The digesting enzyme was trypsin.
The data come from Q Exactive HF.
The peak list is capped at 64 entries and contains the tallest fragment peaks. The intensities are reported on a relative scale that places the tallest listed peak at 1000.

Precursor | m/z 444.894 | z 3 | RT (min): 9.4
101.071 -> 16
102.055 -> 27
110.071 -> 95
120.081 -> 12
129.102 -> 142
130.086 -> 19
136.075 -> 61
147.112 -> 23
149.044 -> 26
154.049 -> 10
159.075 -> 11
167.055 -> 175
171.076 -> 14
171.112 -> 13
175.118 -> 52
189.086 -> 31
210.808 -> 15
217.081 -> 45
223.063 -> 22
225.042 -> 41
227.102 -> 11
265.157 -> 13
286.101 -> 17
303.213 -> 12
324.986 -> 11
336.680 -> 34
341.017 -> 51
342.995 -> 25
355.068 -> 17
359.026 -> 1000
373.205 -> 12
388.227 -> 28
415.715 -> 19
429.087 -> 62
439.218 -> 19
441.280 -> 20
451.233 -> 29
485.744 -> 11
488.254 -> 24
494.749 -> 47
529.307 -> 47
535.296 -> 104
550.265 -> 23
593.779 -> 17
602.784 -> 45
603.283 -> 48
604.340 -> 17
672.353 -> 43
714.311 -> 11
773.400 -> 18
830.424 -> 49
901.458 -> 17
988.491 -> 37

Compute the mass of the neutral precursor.
From (m/z − 1.00728) × 3 we get 1331.660 Da.

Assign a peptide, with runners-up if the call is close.
KSESAGTHFNVR
Reliability: 99%

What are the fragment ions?
y1+	175.118
y3+	388.227
y4+	535.296
y5+	672.353
y5++	336.680
y6+	773.400
y7+	830.424
y7++	415.715
y8+	901.458
y8++	451.233
y9+	988.491
y9++	494.749
y11++	602.784
y9-H2O++	485.744
y10-H2O++	550.265
y11-H2O++	593.779
prec-NH3+++	439.218
immonium E	102.055
immonium H	110.071
immonium F	120.081
y11++ iso1	603.283

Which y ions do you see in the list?
y1, y3, y4, y5, y6, y7, y8, y9 and y11.

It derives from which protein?
N-acetylgalactosamine kinase-like (LOC116295842, A0A6P8HWA6, Actinia tenebrosa), residues 254 to 265.

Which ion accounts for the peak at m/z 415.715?
m/z 415.715 = y7++; the last 7 residues (GTHFNVR), charge 2+.